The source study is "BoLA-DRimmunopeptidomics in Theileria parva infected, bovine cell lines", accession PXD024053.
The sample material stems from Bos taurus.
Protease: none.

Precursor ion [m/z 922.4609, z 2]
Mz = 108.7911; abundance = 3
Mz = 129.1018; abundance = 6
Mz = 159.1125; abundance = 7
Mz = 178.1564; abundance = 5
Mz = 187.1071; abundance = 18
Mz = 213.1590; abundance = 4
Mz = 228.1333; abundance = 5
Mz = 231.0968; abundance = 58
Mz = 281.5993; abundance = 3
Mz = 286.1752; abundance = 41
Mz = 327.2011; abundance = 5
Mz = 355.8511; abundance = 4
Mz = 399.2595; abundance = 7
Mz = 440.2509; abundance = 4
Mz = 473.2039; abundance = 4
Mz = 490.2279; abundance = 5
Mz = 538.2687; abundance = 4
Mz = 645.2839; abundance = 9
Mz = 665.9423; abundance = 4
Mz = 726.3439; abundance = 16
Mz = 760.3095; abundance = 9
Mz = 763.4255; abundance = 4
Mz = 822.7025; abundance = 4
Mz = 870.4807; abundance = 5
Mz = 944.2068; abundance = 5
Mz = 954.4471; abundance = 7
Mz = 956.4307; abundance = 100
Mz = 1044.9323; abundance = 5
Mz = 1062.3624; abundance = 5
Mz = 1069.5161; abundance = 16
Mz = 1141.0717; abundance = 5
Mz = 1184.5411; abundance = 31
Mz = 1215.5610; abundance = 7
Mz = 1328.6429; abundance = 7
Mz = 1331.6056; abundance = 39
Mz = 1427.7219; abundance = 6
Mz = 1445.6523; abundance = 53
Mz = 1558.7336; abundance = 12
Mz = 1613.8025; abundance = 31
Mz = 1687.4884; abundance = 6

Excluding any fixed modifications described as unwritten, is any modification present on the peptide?
No.

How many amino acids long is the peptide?
17 residues in total.

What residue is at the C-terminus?
That is aspartate (D).

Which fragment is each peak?
231.0968 -> y2 +PD, 645.2839 -> y6, 760.3095 -> y7 +D, 956.4307 -> y9 +PV, 1069.5161 -> y10 +L, 1184.5411 -> y11 +D, 1331.6056 -> y12 +F, 1445.6523 -> y13 +N, 1558.7336 -> y14 +I, 187.1071 -> b2 +SV, 286.1752 -> b3 +V, 399.2595 -> b4 +I, 1613.8025 -> b15, 159.1125 -> a2, 213.1590 -> internal VI, 228.1333 -> internal IN, 327.2011 -> internal VIN, 440.2509 -> internal PVDK, 490.2279 -> internal INFD

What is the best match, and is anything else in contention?
SVVINFDLPVDKDGNPD (confident, 99%)

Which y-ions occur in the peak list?
y2, y6, y7, y9, y10, y11, y12, y13 and y14.

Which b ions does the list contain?
b2, b3, b4 and b15.

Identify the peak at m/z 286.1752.
The ion observed at m/z 286.1752 is b3. It represents the first 3 residues (SVV), charge 1+.